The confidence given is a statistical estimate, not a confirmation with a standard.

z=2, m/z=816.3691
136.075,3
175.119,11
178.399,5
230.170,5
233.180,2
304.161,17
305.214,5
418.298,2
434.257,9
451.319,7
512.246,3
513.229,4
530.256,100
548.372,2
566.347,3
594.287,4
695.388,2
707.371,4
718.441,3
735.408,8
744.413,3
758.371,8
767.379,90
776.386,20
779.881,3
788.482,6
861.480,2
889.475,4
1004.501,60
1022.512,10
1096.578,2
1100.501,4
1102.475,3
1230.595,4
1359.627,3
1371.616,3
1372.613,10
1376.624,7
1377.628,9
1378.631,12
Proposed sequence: [TMTpro]-EC[Carbamidomethyl]LS[Phospho]LDPEER
Est. probability: 99%
Theoretical neutral mass: 1630.7234 Da
Precursor mass error: +0.1 ppm
Share of listed intensity explained: 76%
Source protein: Nuclear receptor coactivator 7 (NCOA7, Q8NI08)
Position in protein: 438-447
Ions assigned:
- y1, 175.119
- y2, 304.161
- y4, 530.256
- y6, 758.371
- b1, 434.257
- b2, 594.287
- b3, 707.371
- b6, 1102.475
- y4-H2O, 512.246
- y4-NH3, 513.229
- y9-H3PO4, 1100.501
- b4-H3PO4, 776.386
- b5-H3PO4, 889.475
- b6-H3PO4, 1004.501
- b8-H3PO4, 1230.595
- precursor-H3PO4^2+, 767.379
- intact tag, 305.214

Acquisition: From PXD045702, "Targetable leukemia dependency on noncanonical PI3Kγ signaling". Species of origin: Homo sapiens. Sample details: extract: phosphopeptide enrichment (Fe-NTA). The proteins underwent trypsin digestion. Acquisition details: instrument Orbitrap Fusion Lumos, fragmentation HCD.